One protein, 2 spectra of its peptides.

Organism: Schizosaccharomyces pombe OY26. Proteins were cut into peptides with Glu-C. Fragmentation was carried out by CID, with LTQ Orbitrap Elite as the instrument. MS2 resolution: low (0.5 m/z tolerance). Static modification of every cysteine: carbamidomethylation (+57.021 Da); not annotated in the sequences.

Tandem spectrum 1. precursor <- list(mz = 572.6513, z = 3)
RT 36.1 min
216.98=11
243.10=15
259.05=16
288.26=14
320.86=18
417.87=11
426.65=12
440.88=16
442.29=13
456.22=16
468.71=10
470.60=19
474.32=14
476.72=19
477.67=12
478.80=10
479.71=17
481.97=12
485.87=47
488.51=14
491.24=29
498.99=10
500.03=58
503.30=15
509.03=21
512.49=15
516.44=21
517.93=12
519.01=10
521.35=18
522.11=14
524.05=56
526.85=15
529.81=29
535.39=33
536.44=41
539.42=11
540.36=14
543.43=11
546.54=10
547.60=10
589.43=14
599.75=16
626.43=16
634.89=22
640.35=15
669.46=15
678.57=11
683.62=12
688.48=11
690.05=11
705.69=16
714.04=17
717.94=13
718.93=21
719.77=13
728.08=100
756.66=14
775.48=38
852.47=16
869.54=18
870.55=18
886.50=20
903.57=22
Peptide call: RVLRDSKVDKASVNE
Confidence: firm
Annotated peaks: [(320.86, "b5²⁺"), (485.87, "b13³⁺"), (524.05, "b14³⁺"), (535.39, "b9²⁺"), (634.89, "b11²⁺"), (640.35, "b5"), (678.57, "b12²⁺"), (728.08, "b13²⁺")]

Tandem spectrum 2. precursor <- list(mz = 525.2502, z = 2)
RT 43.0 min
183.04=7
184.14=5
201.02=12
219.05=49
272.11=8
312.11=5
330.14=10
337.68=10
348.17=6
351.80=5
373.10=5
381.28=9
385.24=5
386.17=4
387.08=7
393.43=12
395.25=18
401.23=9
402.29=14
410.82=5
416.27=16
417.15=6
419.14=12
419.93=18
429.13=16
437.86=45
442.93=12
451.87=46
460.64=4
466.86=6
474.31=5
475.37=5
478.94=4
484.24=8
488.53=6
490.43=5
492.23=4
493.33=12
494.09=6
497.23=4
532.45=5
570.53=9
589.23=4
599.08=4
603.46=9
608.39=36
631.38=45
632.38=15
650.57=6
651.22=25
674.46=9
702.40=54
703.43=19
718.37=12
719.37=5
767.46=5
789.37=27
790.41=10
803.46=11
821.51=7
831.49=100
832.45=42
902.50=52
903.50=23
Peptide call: IDRM(ox)VAEAE
Confidence: firm
Annotated peaks: [(219.05, "y2"), (330.14, "y3-H2O"), (348.17, "y3"), (385.24, "b3"), (401.23, "y4-H2O"), (416.27, "b7²⁺"), (419.14, "y4"), (451.87, "b8²⁺"), (631.38, "b5"), (632.38, "b5 iso1"), (674.46, "a6"), (702.40, "b6"), (703.43, "b6 iso1"), (803.46, "y7-H2O or a7"), (821.51, "y7"), (831.49, "b7"), (832.45, "b7 iso1"), (902.50, "b8"), (903.50, "b8 iso1")]

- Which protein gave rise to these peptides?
  Probable heat shock protein ssa2 (ssa2, O59855).

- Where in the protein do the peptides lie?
  RVLRDSKVDKASVNE (317-331), IDRMVAEAE (513-521).

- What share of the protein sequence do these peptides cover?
  The peptides cover 24 of the 647 residues, i.e. 4%.